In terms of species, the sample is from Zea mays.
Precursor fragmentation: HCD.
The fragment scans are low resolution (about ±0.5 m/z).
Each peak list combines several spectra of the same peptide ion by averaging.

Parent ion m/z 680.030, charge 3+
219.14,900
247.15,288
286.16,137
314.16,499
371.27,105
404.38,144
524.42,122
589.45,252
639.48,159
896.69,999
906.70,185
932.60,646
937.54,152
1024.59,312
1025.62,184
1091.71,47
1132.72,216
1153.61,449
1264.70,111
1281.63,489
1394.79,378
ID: FVLGNILQESEFWATRK (confidence 90%)
Mods: none
Monoisotopic mass: 2037.0684 Da
Explained intensity: 67%
Cleavages seen: 7 of 16
Assigned peaks: [(404.38, "y3"), (937.54, "y7"), (1024.59, "y8"), (1153.61, "y9"), (1281.63, "y10"), (1394.79, "y11"), (896.69, "y15(2+)"), (247.15, "b2"), (286.16, "y2-NH3"), (1264.70, "y10-NH3"), (219.14, "a2"), (1025.62, "y8 13C")]